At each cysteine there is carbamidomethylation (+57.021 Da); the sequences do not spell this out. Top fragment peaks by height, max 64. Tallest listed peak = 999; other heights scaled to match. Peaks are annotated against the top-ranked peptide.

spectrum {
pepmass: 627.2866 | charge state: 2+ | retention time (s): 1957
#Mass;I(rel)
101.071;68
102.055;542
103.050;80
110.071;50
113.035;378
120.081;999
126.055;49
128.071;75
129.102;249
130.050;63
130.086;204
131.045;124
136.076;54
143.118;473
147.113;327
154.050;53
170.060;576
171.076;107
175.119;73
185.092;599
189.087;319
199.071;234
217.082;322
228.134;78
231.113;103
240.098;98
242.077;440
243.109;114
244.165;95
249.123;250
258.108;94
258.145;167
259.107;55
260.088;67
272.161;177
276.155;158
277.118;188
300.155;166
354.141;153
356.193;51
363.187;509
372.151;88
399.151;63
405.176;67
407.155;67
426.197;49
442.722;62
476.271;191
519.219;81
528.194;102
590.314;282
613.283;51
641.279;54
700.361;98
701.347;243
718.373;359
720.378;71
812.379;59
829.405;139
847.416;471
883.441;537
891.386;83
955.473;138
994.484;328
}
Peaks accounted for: 147.113: y1 +K | 276.155: y2 +E | 363.187: y3 +S | 476.271: y4 +L | 590.314: y5 +N | 718.373: y6 +Q | 847.416: y7 +E | 994.484: y8 +F | 131.045: b1 +(carb)-S | 260.088: b2 +E | 407.155: b3 +F | 891.386: b7 | 129.102: y1-H2O | 130.086: y1-NH3 | 258.145: y2-H2O | 700.361: y6-H2O | 701.347: y6-NH3 | 829.405: y7-H2O | 242.077: b2-H2O | 103.050: a1 | 189.087: internal SE-CO | 199.071: internal SE-H2O | 217.082: internal SE | 228.134: internal NL | 240.098: internal EQ-H2O | 243.109: internal QN | 249.123: internal EF-CO | 258.108: internal EQ | 259.107: internal EF-H2O | 277.118: internal EF | 354.141: internal EQN-H2O | 356.193: internal QNL | 372.151: internal EQN | 405.176: internal FEQ | 519.219: internal FEQN | 101.071: immonium Q | 102.055: immonium E | 120.081: immonium F
Potential peptides: {"(carb)-SEFEQNLSEK": "99%"}
Modifications: carbamylation on the N-terminus; Chemical formula: C52H80N14O22; Mass error: +1.2 ppm; From protein: MICOS complex subunit MIC60 (IMMT, Q16891); Residues: 507-516; Organism: Homo sapiens; Precursor neutral mass: 1252.559 Da

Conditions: The sample was obtained from Homo sapiens. Sample details: clinical group: histologically normal; time: adult; material: adrenal gland; extract: basic reversed-phase peptide fractionation; method: basic reversed-phase fractionation, LTQ Orbitrap Velos; fraction: 25. The peptides come from proteins digested with trypsin. MS2 fragmentation method: HCD.